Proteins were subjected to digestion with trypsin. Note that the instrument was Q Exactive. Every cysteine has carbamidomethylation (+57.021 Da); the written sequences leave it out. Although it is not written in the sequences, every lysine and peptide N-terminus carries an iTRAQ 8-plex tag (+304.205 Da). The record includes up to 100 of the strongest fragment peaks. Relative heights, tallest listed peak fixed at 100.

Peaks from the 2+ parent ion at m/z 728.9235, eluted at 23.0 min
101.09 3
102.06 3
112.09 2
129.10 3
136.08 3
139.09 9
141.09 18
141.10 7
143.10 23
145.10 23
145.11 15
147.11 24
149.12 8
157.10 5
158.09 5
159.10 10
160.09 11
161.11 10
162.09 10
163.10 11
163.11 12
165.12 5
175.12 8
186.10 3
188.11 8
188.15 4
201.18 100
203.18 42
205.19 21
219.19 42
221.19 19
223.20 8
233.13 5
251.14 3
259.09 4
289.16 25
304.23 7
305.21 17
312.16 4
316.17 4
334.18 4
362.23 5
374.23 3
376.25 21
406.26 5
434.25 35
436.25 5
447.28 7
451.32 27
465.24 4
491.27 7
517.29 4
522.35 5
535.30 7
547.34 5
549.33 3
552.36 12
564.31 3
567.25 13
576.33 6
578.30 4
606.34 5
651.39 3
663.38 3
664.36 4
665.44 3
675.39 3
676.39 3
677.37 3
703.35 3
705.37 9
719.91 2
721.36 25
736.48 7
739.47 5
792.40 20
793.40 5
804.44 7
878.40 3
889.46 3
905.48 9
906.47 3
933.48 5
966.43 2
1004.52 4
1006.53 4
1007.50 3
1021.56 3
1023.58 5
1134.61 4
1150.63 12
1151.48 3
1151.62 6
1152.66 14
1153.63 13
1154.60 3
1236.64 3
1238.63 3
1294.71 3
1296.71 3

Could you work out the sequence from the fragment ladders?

The 2+ precursor at m/z 728.9235 corresponds to a neutral mass of 1455.832 Da.

Beginning at water plus a proton (19.018), read the y ions from the C-terminus:
y1 451.32: +432.30 = K(+304.21)
y2 552.36: +101.04 = T
y3 665.44: +113.08 = L/I
y4 736.48: +71.04 = A
Beyond the last y ion, up to the whole peptide (MH+): 720.36 = a gap of unknown composition

The b-ion series, read from the N-terminus, with a start of 1.007 (one proton):
b1 434.25: +433.24 = E with the terminal +304.21
b2 535.30: +101.05 = T
b3 606.34: +71.04 = A
b4 721.36: +115.02 = D
b5 792.40: +71.04 = A
b6 905.48: +113.08 = L/I
b7 1006.53: +101.05 = T
What is left from the last b ion to MH+ less water: 432.30 = K(+304.21)

The peptide matched here is ETADAITK; its mass is calculated as 1455.839 Da. The ladders do not distinguish L from I.

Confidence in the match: very high
Assignments:
mz,ion
434.25,b1
451.32,y1
721.36,b4
792.40,b5
305.21,intact tag
552.36,y2
905.48,b6
736.48,y4
535.30,b2
406.26,a1
606.34,b3
1006.53,b7
517.29,b2-H2O
703.35,b4-H2O
665.44,y3
102.06,immonium E
719.91,prec-H2O++